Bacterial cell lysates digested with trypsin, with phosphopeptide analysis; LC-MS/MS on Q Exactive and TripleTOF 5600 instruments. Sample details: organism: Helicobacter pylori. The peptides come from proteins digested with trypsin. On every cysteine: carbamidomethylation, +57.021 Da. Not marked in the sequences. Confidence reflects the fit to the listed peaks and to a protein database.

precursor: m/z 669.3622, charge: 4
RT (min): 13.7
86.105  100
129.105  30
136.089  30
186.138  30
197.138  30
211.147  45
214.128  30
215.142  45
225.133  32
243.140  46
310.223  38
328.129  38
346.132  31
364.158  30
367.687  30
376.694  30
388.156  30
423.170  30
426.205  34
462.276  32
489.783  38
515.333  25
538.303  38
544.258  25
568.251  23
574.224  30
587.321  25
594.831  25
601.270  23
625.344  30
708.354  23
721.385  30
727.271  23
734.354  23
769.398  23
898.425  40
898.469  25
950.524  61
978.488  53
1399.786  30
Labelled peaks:
129.105	y1-H2O
215.142	a2
225.133	b2-H2O
243.140	b2
364.158	int(EYA)
367.687	b6-H2O^2
376.694	b6^2
462.276	y4
489.783	b8^2
538.303	b9^2
594.831	b10^2
625.344	y5
734.354	b6-H2O
898.425	y8
Best hit: EIRDHTLLPLVLYNVSGEYAMLK (fairly confident)
Chemical formula: C122H196N30O35S
Calculated monoisotopic mass: 2673.4200 Da
Error: -0.1 ppm
Share of listed intensity explained: 35%
From protein: Delta-aminolevulinic acid dehydratase (DD776_01240, A0A496JFW3)
Protein's organism: Helicobacter pylori
Neutral mass: 2673.420 Da
Order taken from the database: E1-I2, R3-T6, V11-V15, S16-E18, A20-K23